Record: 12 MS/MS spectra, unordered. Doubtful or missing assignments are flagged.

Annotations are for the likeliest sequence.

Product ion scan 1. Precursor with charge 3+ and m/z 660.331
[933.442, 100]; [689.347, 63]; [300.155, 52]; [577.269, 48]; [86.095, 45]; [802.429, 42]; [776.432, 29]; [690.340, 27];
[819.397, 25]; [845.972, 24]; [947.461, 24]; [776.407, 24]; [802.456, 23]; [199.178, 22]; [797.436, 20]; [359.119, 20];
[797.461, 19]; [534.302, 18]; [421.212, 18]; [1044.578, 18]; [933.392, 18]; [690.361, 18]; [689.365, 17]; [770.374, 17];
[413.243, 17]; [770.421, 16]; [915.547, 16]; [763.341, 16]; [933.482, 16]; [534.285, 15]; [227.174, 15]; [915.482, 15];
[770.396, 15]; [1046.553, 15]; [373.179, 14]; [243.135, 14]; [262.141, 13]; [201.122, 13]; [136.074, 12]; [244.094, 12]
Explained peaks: y2 (262.141), y4 (577.269), y5 (690.340), y6 (819.397), b2 (227.174), b4 (413.243), b7 (770.396), b8 (933.442), b9 (1046.553), y3-H2O (373.179), a2 (199.178), internal-LAD (300.155), Imm-L/I (86.095), Imm-Y (136.074)
Plausible peptides:
#1 ILADLEDYLNELWEDK [99%]
Chemical formula: C90H135N19O31
Theoretical neutral mass: 1977.9571 Da
Share of listed intensity explained: 43%
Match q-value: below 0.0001
Order not fixed by the main ion series: A3-D4, L5-D7, W13-E14, D15-K16

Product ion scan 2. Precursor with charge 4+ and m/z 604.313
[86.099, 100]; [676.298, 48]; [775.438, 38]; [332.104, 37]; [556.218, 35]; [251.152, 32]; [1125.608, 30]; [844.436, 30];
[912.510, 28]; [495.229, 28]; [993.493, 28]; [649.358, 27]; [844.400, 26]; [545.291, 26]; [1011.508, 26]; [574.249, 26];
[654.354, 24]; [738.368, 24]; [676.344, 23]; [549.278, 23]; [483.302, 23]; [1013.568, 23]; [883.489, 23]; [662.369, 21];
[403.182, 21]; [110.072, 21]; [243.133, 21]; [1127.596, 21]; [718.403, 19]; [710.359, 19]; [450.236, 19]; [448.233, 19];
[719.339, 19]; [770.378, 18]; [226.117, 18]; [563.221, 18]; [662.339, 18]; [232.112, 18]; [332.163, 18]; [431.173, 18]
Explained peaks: y4 (549.278), y5 (662.369), y6 (775.438), y7 (912.510), y8 (1013.568), y9 (1127.596), y11 2+ (649.358), b8 (844.400), internal-PYA (332.163), Imm-L/I (86.099), Imm-H (110.072)
Plausible peptides:
#1 IPYAAC[Carbamidomethyl]PAIC[Carbamidomethyl]VANTHLLYNPR [90%]
Chemical formula: C108H168N30O29S2
Theoretical neutral mass: 2413.2035 Da
Share of listed intensity explained: 33%
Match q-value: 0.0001
Protein match: Protein angel homolog 2 (ANGEL2, Q5VTE6)
Order not fixed by the main ion series: I1-A8, I9-C10, V11-A12, Y18-R21

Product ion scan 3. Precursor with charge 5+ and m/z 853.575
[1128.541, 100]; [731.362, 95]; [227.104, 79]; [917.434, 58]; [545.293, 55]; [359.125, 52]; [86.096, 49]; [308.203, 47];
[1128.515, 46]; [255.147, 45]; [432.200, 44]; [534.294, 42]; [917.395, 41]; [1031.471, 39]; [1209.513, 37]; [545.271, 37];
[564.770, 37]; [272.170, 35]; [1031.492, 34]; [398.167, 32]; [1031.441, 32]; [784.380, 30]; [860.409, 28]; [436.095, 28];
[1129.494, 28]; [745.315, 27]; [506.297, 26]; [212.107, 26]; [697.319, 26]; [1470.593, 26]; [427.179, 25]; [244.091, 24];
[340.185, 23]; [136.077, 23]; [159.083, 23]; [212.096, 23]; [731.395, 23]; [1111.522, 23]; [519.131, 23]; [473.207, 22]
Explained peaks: y2 (272.170), y3 (432.200), y4 (545.293), y5 (731.362), y6 (860.409), y7 (917.434), y8 (1031.471), y9 (1128.515), y9 2+ (564.770), b4 (359.125), b7 (745.315), y2-NH3 (255.147), internal-PE (227.104), internal-GGE (244.091), internal-LPE (340.185), internal-PNGE (398.167), internal-C[Carbamidomethyl]C[Carbamidomethyl]D (436.095), internal-PPLPE (534.294), Imm-L/I (86.096), Imm-Y (136.077)
Plausible peptides:
#1 DGGELLC[Carbamidomethyl]C[Carbamidomethyl]DTC[Carbamidomethyl]PSSYHIHC[Carbamidomethyl]LNPPLPEIPNGEWLC[Carbamidomethyl]PR [90%]
Chemical formula: C182H275N51O58S5
Theoretical neutral mass: 4262.8741 Da
Share of listed intensity explained: 57%
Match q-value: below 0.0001
Protein match: Chromodomain-helicase-DNA-binding protein 4 (CHD4, Q14839)
Order not fixed by the main ion series: D1-E4, L5-C7, C8-I27, P35-R36

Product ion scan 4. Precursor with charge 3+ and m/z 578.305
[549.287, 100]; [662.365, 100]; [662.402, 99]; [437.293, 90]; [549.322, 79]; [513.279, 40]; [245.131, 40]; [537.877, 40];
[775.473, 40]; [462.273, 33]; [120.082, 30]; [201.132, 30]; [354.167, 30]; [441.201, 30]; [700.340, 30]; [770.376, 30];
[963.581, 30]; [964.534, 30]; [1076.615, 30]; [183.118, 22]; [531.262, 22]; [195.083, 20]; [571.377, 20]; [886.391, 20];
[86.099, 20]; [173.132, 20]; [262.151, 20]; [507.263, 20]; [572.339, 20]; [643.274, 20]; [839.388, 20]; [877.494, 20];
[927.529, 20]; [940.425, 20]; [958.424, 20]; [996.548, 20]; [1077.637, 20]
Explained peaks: y2 (262.151), y4 (462.273), y7 (775.473), y10 (1076.615), b3 (354.167), b4 (441.201), b9 (958.424), b8-H2O (839.388), b9-H2O (940.425), Imm-L/I (86.099)
Plausible peptides:
#1 [Gln->pyro-Glu]-QELSSELSTLLSSLSR [90%]
Chemical formula: C73H125N19O29
Theoretical neutral mass: 1731.8891 Da
Share of listed intensity explained: 20%
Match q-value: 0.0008
Protein match: Nucleoporin NUP188 (NUP188, Q5SRE5)
Order not fixed by the main ion series: Q1-L3, S5-E6, L7-T9, L10-S12, S13-L14, S15-R16

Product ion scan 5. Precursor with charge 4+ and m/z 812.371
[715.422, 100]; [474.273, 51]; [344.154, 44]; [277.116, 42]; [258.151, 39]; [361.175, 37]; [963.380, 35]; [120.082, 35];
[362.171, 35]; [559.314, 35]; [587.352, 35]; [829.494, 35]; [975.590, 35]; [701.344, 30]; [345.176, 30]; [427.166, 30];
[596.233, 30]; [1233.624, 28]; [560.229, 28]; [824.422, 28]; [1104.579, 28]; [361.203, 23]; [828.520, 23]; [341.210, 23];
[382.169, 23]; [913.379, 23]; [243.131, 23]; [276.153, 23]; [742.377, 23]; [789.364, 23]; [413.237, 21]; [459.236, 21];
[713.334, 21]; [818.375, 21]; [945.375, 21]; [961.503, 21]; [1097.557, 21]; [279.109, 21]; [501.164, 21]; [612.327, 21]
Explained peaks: y4 (474.273), y5 (587.352), y6 (715.422), y10 (1233.624), b4 (344.154), b9 (963.380), b9-H2O (945.375), Imm-F (120.082)
Plausible peptides:
#1 AGQSTEEEMYNNESAGPAFEEFLQLLGER [60%]
#2 another sequence or form [40%]

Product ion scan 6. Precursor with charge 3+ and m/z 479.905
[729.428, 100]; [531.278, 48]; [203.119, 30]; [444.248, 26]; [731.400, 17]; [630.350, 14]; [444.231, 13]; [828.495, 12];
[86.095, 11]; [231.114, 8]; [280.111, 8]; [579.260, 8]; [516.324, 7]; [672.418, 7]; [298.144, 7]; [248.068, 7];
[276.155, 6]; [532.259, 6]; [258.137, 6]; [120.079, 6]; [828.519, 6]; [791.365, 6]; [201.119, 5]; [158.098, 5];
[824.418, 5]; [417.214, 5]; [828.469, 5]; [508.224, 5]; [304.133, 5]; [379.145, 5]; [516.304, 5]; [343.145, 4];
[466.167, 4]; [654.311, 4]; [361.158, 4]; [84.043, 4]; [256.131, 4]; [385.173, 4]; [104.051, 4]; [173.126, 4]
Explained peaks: y2 (276.155), y4 (444.248), y5 (531.278), y6 (630.350), y7 (731.400), b2 (201.119), b3 (361.158), b4 (508.224), b5 (579.260), y12-NH3 2+ (654.311), b3-H2O (343.145), a2 (173.126), internal-SPA (256.131), internal-C[Carbamidomethyl]FA (379.145), internal-SPAE (385.173), Imm-L/I (86.095), Imm-F (120.079)
Plausible peptides:
#1 LSC[Carbamidomethyl]FAQTVSPAEK [99%]
Chemical formula: C62H100N16O21S
Theoretical neutral mass: 1436.6970 Da
Share of listed intensity explained: 40%
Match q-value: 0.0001
Protein match: Fascin (FSCN1, Q16658)
Order not fixed by the main ion series: L1-S2, P10-A11, E12-K13

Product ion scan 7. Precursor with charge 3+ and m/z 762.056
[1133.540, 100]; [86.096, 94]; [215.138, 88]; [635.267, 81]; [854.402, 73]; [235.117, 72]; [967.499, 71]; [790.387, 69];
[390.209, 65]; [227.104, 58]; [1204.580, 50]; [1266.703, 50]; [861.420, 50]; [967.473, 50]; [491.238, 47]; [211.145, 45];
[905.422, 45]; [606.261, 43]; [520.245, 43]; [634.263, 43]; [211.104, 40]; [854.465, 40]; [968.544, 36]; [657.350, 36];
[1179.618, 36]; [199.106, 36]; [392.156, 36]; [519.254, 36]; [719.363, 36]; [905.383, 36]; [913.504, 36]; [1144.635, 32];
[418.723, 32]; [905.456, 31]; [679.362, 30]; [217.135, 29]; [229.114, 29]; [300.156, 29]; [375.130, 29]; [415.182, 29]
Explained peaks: y4 (491.238), y5 (606.261), y6 (719.363), y7 (790.387), y8 (905.422), y10 (1133.540), y11 (1204.580), b9 (967.499), internal-IAD (300.156), internal-ADLD (415.182), Imm-L/I (86.096)
Plausible peptides:
#1 HLSC[Carbamidomethyl]VLSGLIADLDALDVC[Carbamidomethyl]GR [90%]
Chemical formula: C96H162N28O32S2
Theoretical neutral mass: 2283.1351 Da
Share of listed intensity explained: 32%
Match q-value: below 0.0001
Protein match: BAG family molecular chaperone regulator 5 (BAG5, Q9UL15)
Order not fixed by the main ion series: H1-L9, D12-L13, V18-R21

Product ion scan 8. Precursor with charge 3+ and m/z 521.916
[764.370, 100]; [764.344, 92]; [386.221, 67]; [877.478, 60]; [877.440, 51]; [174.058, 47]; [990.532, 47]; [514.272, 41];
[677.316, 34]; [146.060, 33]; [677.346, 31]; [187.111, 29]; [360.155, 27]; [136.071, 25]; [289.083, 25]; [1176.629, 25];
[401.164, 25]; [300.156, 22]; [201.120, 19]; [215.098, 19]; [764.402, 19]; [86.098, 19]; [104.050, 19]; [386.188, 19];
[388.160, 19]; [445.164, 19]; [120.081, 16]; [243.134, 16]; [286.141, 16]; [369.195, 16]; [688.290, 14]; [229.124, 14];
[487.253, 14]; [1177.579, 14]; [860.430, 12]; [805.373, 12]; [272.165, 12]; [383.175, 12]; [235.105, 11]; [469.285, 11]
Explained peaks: y3 (386.221), y4 (514.272), y5 (677.346), y6 (764.370), y7 (877.440), y8 (990.532), b1 (174.058), b2 (289.083), b3 (388.160), y3-NH3 (369.195), y7-NH3 (860.430), y8-NH3 2+ (487.253), a3 (360.155), internal-EL (243.134), internal-VGE (286.141), internal-GEL (300.156), internal-DVGE (401.164), Imm-L/I (86.098), Imm-M (104.050)
Plausible peptides:
#1 [Acetyl]-MDVGELLSYQPNR [99%]
Chemical formula: C67H106N18O23S
Theoretical neutral mass: 1562.7399 Da
Share of listed intensity explained: 55%
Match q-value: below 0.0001
Protein match: Beta-catenin-like protein 1 (CTNNBL1, Q8WYA6)
Order not fixed by the main ion series: G4-E5, P11-R13

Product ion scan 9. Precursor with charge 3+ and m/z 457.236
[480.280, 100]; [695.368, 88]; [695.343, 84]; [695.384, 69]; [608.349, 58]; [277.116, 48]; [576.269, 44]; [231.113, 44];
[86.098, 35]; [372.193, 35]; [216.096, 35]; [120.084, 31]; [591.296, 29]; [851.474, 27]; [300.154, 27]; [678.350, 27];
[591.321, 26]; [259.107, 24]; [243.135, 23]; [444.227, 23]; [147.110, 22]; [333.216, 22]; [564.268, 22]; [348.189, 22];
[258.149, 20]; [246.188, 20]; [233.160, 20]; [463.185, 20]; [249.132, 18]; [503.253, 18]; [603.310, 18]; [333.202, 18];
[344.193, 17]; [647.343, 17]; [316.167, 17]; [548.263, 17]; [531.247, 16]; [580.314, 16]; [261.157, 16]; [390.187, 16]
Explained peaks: y3 (333.216), y4 (480.280), y5 (608.349), y6 (695.368), y6 2+ (348.189), y8 (851.474), b2 (277.116), b5 (576.269), y5-NH3 (591.321), y6-NH3 (678.350), b2-H2O (259.107), b3-H2O (372.193), internal-SQ (216.096), internal-IE (243.135), internal-IEG (300.154), Imm-L/I (86.098)
Plausible peptides:
#1 EFIEGVSQFSVK [99%]
Chemical formula: C63H96N14O20
Theoretical neutral mass: 1368.6925 Da
Share of listed intensity explained: 51%
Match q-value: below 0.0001
Protein match: Calcineurin subunit B type 1 (PPP3R1, P63098)
Order not fixed by the main ion series: E1-F2, I3-E4, S10-K12

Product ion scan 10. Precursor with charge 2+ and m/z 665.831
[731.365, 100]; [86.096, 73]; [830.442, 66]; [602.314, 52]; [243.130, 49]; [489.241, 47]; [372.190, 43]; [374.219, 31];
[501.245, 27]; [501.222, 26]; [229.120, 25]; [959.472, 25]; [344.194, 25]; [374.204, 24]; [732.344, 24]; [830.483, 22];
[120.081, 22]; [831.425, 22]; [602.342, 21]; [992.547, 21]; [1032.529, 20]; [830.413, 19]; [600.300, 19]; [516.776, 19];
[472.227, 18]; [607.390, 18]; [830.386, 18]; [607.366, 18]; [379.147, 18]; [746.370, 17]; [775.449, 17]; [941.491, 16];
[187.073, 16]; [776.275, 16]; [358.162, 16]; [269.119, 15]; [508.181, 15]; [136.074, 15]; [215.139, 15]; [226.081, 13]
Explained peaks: y3 (374.219), y4 (489.241), y5 (602.314), y6 (731.365), y7 (830.442), y8 (959.472), b3 (372.190), b5 (600.300), a3 (344.194), internal-EVE (358.162), Imm-L/I (86.096), Imm-F (120.081)
Plausible peptides:
#1 [Gln->pyro-Glu]-QFLEVELDQAR [99%]
Chemical formula: C59H91N15O20
Theoretical neutral mass: 1329.6565 Da
Share of listed intensity explained: 48%
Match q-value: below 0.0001
Protein match: Nuclear mitotic apparatus protein 1 (NUMA1, Q14980)
Order not fixed by the main ion series: Q1-L3, Q9-R11

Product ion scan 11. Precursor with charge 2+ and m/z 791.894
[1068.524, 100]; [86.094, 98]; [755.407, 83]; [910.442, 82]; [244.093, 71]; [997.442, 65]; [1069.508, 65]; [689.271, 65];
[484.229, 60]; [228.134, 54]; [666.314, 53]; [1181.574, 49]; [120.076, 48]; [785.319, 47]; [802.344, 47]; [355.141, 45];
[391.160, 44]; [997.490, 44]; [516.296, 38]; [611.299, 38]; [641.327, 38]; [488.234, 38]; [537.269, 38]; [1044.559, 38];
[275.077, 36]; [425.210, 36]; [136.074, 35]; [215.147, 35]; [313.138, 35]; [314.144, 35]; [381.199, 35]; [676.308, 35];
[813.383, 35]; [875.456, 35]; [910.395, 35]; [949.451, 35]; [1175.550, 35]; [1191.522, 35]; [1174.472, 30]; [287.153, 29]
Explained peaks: y9 (997.490), y10 (1068.524), b2 (228.134), Imm-L/I (86.094)
Plausible peptides:
#1 VQAESAQHQAGSLEK [60%]
#2 another sequence or form [40%]

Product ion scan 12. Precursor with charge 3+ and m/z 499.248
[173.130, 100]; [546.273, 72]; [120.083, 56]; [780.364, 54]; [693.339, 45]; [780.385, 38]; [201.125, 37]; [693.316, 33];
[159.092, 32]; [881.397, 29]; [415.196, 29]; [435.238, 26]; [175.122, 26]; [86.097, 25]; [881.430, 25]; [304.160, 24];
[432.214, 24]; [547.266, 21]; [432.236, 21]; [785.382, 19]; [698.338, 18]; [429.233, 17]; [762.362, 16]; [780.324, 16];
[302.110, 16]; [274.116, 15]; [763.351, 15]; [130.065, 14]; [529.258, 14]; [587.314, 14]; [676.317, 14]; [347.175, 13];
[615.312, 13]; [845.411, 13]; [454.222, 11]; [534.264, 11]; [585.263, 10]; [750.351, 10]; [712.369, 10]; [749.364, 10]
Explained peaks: y1 (175.122), y2 (304.160), y3 (432.214), y4 (546.273), y5 (693.339), y5 2+ (347.175), y6 (780.364), y7 (881.397), b2 (201.125), b4 (429.233), b5 (615.312), y3-NH3 (415.196), y5-NH3 (676.317), y6-H2O (762.362), y6-NH3 (763.351), b6-H2O (698.338), b7-H2O (785.382), a2 (173.130), Imm-L/I (86.097), Imm-F (120.083), Imm-W (159.092)
Plausible peptides:
#1 SILDWTSFNQER [99%]
Chemical formula: C66H98N18O22
Theoretical neutral mass: 1494.7103 Da
Share of listed intensity explained: 67%
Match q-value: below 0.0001
Protein match: Alpha-galactosidase A (GLA, P06280)
Order not fixed by the main ion series: S1-I2, L3-D4

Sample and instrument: Source species: Homo sapiens. Digestion protease: trypsin. Note that the instrument was TripleTOF 5600.